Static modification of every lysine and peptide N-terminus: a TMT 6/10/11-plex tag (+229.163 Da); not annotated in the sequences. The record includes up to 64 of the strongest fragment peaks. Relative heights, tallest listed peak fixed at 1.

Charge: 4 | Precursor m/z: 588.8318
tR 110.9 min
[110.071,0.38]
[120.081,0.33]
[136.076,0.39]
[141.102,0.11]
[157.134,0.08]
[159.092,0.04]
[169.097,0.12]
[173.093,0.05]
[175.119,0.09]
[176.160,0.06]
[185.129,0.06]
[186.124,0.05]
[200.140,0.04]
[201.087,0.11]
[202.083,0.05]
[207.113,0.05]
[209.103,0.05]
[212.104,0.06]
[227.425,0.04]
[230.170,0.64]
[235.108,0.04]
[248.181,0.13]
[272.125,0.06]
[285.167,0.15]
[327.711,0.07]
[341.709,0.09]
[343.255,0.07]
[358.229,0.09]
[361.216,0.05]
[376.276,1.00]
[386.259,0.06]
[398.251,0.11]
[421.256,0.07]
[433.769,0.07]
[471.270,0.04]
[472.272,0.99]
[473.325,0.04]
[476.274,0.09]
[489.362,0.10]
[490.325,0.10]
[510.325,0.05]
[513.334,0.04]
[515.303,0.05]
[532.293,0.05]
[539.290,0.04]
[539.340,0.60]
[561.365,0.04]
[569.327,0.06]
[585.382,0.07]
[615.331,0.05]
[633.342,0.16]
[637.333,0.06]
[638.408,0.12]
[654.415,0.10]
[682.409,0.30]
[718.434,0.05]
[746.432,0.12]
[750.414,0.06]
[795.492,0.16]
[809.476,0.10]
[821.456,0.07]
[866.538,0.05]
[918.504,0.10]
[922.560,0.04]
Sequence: QNPLLAEAYSNLGNVYK, probability 99%
Modifications: only the fixed ones | Intensity explained: 59% | Bonds covered: 11 of 16 | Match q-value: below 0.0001 | Protein: UDP-N-acetylglucosamine--peptide N-acetylglucosaminyltransferase 110 kDa subunit (OGT, O15294) | Protein positions: 84-100 | Taxon: Homo sapiens | Measured neutral mass: 2351.298 Da | Order not shown by the fragments: E7-N11, G13-N14
Explained peaks: y1 at 376.276 | y2 at 539.340 | y3 at 638.408 | y5 at 809.476 | y6 at 922.560 | b1 at 358.229 | b2 at 472.272 | b3 at 569.327 | b4 at 682.409 | b5 at 795.492 | b6 at 866.538 | a4 at 654.415 | internal LA-CO at 157.134 | internal AE-CO at 173.093 | internal LA at 185.129 | internal AE at 201.087 | internal SN at 202.083 | internal AY-CO at 207.113 | internal NP at 212.104 | internal AY at 235.108 | internal AEA at 272.125 | Imm-Y at 136.076 | tag ion at 230.170
Likely interfering peptide: TQSSLVPALTDFVR [z=3] - y1 at 175.119 | y3 at 421.256 | b4 at 633.342 | y5 at 637.333 | y6 at 750.414 | y7 at 821.456 | y8 at 918.504

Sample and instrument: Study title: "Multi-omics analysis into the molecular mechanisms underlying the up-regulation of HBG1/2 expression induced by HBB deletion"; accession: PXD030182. Species sampled: Homo sapiens. The digestion used trypsin. Instrument: LTQ Orbitrap; fragmentation: HCD.